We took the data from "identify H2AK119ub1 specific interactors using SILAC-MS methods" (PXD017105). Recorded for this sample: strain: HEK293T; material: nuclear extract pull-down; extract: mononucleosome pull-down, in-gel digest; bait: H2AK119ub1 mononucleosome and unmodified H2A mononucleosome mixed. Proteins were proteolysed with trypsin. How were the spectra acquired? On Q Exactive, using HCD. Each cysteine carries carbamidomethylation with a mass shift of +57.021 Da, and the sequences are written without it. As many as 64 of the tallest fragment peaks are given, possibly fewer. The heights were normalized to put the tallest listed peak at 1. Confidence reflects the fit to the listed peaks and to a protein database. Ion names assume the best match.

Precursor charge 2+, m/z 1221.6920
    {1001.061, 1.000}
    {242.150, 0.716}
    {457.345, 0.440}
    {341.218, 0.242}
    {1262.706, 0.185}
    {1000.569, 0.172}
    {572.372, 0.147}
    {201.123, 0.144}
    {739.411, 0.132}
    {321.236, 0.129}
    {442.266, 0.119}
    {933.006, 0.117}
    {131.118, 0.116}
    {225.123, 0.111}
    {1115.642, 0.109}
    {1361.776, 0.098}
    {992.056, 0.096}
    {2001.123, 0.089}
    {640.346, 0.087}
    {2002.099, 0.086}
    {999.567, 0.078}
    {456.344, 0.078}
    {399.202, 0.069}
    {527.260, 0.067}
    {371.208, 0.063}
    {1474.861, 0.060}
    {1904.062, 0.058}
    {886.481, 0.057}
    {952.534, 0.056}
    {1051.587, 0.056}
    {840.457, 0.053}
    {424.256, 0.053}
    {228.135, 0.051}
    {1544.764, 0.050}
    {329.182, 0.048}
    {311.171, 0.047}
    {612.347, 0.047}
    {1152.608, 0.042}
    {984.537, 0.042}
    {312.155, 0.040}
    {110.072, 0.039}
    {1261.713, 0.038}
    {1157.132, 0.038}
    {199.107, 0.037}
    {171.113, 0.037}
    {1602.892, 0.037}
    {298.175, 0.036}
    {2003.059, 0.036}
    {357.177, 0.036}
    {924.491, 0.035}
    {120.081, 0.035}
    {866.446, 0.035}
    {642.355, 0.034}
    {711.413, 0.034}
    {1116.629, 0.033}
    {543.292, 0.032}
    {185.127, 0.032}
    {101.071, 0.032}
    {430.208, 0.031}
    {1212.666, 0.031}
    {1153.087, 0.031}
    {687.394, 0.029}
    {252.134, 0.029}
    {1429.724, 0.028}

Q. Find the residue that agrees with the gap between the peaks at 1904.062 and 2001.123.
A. Observed difference: 97.061. Matching residue: proline (P). Residue mass: 97.053.

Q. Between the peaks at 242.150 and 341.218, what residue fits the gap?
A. The residue matching the gap of 99.068 is valine (V), residue mass 99.068.

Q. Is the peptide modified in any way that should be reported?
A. Yes. Mods: a heavy SILAC label on K19, a heavy SILAC label on R20 and a heavy SILAC label on K21.

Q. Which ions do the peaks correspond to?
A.
101.071,immonium Q
120.081,immonium F
171.113,int. TP-28
199.107,int. TP
201.123,int. VT
225.123,b2-17
228.135,int. QV
242.150,b2
252.134,int. PPG
298.175,int. VTP
311.171,int. QVT-18
321.236,y2
329.182,int. QVT
341.218,b3
399.202,int. PPGF
424.256,b4-18
430.208,int. PGFQ
442.266,b4
457.345,y3
527.260,int. PPGFQ
543.292,int. PGFQL
572.372,y4
640.346,int. PPGFQL
642.355,int. PGFQLV
687.394,y5
840.457,b8
952.534,y16(2+)
984.537,y8-18
992.056,y17-18(2+)
1001.061,y17(2+)
1051.587,y18(2+)
1115.642,y9
1262.706,y10
1361.776,y11
1474.861,y12
1904.062,y16
2001.123,y17

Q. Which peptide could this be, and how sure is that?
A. IQVTPPGFQLVFLPFADDK[+8.0142]R[+10.0083]K[+8.0142] (confidence 0.99)

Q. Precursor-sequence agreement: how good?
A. Since the calculated m/z is 1221.6913, the error works out to +0.5 ppm.

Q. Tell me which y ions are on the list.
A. y2, y3, y4, y5, y9, y10, y11, y12, y16, y17 and y18.

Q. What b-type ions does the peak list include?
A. b2, b3, b4 and b8.